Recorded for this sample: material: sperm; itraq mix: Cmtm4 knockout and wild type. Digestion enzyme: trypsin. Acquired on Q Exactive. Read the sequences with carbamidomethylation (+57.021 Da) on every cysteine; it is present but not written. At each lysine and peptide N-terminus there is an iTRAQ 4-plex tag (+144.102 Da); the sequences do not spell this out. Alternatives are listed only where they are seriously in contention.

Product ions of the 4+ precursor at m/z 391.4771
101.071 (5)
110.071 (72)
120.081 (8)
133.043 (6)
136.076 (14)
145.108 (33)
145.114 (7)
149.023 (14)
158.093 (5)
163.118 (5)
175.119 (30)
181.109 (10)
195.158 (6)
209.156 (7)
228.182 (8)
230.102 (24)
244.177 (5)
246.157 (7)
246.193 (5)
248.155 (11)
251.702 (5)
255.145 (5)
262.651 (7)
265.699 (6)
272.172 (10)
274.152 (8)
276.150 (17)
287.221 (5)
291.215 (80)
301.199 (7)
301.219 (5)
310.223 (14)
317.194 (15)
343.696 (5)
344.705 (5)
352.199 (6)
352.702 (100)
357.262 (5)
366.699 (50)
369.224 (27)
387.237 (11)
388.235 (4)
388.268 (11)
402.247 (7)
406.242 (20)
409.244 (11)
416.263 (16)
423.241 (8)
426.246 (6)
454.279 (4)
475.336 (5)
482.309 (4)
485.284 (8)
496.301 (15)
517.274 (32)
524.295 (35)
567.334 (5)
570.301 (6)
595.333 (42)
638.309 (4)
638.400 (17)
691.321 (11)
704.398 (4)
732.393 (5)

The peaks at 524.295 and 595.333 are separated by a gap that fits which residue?
Gap of 71.038 observed, consistent with residue mass 71.037 for alanine (A).

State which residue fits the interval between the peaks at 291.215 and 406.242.
The difference is 115.027, which corresponds to aspartate (D), residue mass 115.027.

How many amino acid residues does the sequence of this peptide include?
Peptide length = 11 residues.

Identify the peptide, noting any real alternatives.
ELHAHLLAQDK [0.99]

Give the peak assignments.
* 291.215 = y_1
* 406.242 = y_2
* 274.152 = b_1
* 387.237 = b_2
* 524.295 = b_3
* 262.651 = b_3 2+
* 595.333 = b_4
* 732.393 = b_5
* 366.699 = b_5 2+
* 423.241 = b_6 2+
* 388.235 = y_2-H2O
* 517.274 = y_3-NH3
* 369.224 = b_2-H2O
* 246.157 = a_1
* 496.301 = a_3
* 567.334 = a_4
* 704.398 = a_5
* 101.071 = immonium Q
* 110.071 = immonium H
* 145.108 = cleaved tag

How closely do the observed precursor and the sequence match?
The mass error is -1.7 ppm, as the calculated m/z is 391.4778.

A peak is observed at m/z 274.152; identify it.
m/z 274.152: b_1, the first residue (E), charge 1+.

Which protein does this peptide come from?
Carnitine O-palmitoyltransferase 2, mitochondrial (Cpt2, P52825), residues 94 to 104.